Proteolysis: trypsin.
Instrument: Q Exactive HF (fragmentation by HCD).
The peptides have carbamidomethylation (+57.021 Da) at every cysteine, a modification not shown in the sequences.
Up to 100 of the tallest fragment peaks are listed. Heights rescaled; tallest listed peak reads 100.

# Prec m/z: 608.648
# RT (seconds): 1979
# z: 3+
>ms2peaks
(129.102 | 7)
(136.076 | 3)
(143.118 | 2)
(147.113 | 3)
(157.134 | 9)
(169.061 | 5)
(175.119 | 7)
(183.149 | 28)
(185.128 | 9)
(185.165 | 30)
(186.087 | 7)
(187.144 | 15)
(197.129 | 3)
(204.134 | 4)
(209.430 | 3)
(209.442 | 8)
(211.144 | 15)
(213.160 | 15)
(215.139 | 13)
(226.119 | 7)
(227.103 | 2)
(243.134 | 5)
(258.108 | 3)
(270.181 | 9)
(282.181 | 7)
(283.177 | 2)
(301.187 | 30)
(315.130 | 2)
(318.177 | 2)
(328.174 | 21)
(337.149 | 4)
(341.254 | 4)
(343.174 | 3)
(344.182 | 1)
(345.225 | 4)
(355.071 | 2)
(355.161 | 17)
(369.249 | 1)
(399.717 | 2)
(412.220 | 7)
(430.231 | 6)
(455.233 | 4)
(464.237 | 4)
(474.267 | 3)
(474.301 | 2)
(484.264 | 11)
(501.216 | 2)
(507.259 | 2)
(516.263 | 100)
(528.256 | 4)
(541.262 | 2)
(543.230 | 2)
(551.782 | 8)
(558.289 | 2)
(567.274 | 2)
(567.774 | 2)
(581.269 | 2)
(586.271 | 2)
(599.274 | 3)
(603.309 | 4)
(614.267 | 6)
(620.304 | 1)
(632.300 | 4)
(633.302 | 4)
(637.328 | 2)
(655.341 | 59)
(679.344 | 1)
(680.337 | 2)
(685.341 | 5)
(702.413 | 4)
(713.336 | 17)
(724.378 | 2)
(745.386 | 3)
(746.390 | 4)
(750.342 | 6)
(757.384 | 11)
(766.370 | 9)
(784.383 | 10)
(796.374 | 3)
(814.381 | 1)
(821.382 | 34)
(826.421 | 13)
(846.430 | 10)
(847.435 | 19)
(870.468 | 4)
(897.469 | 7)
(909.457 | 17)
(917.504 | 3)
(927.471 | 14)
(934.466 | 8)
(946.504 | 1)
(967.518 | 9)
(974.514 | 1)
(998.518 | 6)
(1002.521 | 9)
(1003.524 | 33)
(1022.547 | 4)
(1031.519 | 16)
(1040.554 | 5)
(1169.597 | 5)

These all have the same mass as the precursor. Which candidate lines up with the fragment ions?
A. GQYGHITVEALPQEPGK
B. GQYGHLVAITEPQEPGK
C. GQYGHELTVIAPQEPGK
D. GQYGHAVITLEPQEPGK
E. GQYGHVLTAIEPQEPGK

Selected: D, GQYGHAVITLEPQEPGK.

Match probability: 0.99
Matched peaks:
- 129.102: y1-H2O
- 136.076: imm. Y
- 147.113: y1
- 169.061: b2-NH3
- 186.087: b2
- 204.134: y2
- 283.177: y3-H2O
- 301.187: y3
- 328.174: y6^2+
- 337.149: int. EPQ-H2O
- 344.182: int. TLE
- 355.161: int. EPQ
- 412.220: y4-H2O
- 430.231: y4
- 455.233: b9-H2O^2+
- 464.237: b9^2+
- 541.262: y5-NH3
- 543.230: b5
- 558.289: y5
- 586.271: a6
- 614.267: b6
- 637.328: y6-H2O
- 655.341: y6
- 685.341: a7
- 713.336: b7
- 766.370: y7-H2O
- 784.383: y7
- 826.421: b8
- 897.469: y8
- 909.457: b9-H2O
- 927.471: b9
- 998.518: y9
- 1022.547: b10-H2O
- 1040.554: b10
- 1169.597: b11